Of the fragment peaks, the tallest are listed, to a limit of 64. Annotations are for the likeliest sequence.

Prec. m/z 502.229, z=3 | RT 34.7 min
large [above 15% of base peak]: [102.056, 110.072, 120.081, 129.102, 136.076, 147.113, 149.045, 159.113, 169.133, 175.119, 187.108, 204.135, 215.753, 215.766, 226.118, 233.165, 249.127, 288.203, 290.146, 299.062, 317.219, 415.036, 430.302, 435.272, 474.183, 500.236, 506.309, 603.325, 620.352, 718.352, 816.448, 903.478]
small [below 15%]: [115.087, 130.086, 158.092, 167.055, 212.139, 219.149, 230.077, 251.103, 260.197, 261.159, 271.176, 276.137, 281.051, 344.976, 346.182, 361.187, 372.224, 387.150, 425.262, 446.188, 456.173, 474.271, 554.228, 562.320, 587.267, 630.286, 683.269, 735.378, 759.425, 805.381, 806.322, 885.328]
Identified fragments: 102.056 -> imm E | 120.081 -> imm F | 136.076 -> imm Y | 158.092 -> y1-17 | 175.119 -> y1 | 212.139 -> b2-64 | 230.077 -> internal DN | 233.165 -> internal FI-28 | 261.159 -> internal FI | 271.176 -> y2-17 | 276.137 -> b2 | 288.203 -> y2 | 435.272 -> y3 | 506.309 -> y4 | 554.228 -> b4 | 603.325 -> y5-17 | 620.352 -> y5 | 683.269 -> b5 | 718.352 -> y6-17 | 735.378 -> y6 | 805.381 -> y7-17 | 885.328 -> b7
Top candidate: M[Oxidation]KYDESDNAFIR, confident
Elemental formula: C64H97N17O23S; Theoretical neutral mass: 1503.6664 Da; Share of listed intensity explained: 46%; Measured neutral mass: 1503.665 Da; Order taken from the database: M1-K2, Y3-D4

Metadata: The sample: material: SDS-PAGE gel band of immunoprecipitate; treatment: immunoprecipitation with monoclonal antibody; extract: antibody pull-down, in-gel digest. Digestion of the proteins employed trypsin. The experiment used HCD for fragmentation.